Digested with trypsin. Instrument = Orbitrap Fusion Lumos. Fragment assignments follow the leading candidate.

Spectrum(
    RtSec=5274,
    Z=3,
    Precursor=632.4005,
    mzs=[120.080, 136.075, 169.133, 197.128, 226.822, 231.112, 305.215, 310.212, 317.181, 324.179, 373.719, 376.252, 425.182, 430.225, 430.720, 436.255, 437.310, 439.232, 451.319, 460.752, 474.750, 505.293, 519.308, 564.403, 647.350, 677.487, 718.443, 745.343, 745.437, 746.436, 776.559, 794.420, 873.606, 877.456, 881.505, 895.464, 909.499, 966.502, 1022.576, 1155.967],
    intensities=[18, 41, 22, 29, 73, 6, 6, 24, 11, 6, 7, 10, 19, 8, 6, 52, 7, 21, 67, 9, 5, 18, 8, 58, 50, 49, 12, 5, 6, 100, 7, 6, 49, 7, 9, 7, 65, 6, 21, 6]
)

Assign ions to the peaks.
{"451.319": "y1 +K[+304.2071]", "564.403": "y2 +I", "677.487": "y3 +L", "776.559": "y4 +V", "873.606": "y5 +P", "437.310": "y5^2+", "376.252": "b1 +[+304.2071]-A", "505.293": "b2 +E", "746.436": "b4 +QI", "909.499": "b5 +Y", "1022.576": "b6 +I", "718.443": "a4", "881.505": "a5", "169.133": "int. PV-CO", "197.128": "int. PV", "310.212": "int. IPV", "136.075": "Imm-Y", "305.215": "whole tag"}

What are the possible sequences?
[+304.2071]-AEQIYIPVLIK[+304.2071]
Est. probability: 99%

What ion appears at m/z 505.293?
m/z 505.293 represents b2, namely the first 2 residues (AE), charge 1+.